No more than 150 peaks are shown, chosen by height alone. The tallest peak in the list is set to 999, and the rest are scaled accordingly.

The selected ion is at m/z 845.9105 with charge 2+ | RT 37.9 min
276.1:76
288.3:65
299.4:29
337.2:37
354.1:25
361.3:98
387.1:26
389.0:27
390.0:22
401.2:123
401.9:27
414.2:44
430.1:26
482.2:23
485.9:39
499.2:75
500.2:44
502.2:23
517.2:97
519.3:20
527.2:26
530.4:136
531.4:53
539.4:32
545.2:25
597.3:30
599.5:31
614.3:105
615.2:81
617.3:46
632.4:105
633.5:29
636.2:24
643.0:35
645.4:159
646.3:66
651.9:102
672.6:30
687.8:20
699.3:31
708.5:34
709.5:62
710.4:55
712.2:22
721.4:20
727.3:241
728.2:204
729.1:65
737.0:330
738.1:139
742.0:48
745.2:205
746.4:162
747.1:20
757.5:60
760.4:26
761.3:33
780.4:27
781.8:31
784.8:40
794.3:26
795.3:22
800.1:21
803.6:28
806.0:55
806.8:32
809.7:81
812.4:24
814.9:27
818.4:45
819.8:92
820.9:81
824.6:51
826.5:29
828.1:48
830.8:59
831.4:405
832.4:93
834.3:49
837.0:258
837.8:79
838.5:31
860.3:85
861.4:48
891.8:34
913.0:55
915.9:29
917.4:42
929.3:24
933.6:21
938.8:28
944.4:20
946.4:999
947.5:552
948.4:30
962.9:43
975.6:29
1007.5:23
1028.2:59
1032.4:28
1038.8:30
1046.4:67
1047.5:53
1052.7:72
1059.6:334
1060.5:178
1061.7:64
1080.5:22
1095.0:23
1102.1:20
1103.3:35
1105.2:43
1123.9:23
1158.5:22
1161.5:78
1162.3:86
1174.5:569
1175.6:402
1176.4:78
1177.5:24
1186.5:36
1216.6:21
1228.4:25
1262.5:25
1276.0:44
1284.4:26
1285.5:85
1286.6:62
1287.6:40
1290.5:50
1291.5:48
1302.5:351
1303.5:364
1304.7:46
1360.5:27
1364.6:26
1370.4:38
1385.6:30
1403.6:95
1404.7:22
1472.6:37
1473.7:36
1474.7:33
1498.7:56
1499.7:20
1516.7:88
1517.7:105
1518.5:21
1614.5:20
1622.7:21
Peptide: SMGLQDIDWDEIIR
Confidence in the match: 99%
Not ruled out: n/a
Formula: C73H115N19O25S | Calculated monoisotopic mass: 1689.8032 Da | Matched intensity: 61% | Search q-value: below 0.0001 | From protein: Indolepyruvate oxidoreductase subunit beta (B2M23_17050, A0AAC9W4G2) | Position in protein: 155-168 | Species: Eubacterium limosum
Identified fragments: 288.3 y2 +IR, 401.2 y3 +I, 530.4 y4 +E, 645.4 y5 +D, 831.4 y6 +W, 946.4 y7 +D, 1059.6 y8 +I, 1174.5 y9 +D, 1302.5 y10 +Q, 651.9 y10²⁺, 1472.6 y12 +GL, 737.0 y12²⁺, 276.1 b3 +SMG, 389.0 b4 +L, 517.2 b5 +Q, 632.4 b6 +D, 745.2 b7 +I, 860.3 b8 +D, 1046.4 b9 +W, 1161.5 b10 +D, 1290.5 b11 +E, 1403.6 b12 +I, 1516.7 b13 +I, 1285.5 y10-NH3, 499.2 b5-H2O, 614.3 b6-H2O, 727.3 b7-H2O, 1385.6 b12-H2O, 1498.7 b13-H2O, 361.3 a4, 837.0 p-H2O²⁺, 531.4 y4+i, 633.5 b6+i, 646.3 y5+i, 832.4 y6+i, 861.4 b8+i, 947.5 y7+i, 1047.5 b9+i, 1060.5 y8+i, 1175.6 y9+i, 1286.6 y10-NH3+i, 1291.5 b11+i, 1404.7 b12+i, 1473.7 y12+i

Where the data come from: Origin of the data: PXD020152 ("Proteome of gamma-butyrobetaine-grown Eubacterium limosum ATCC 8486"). The sample was prepared from Eubacterium limosum. Recorded for this sample: strain: ATCC 8486; genome: CP019962.1; material: cells; treatment: gamma-butyrobetaine as growth substrate; dose: 50 mM; medium: defined anaerobic low salt medium. Proteolytic enzyme: trypsin. For these measurements the instrument was Orbitrap Fusion. Fragment tolerance: 0.5 m/z.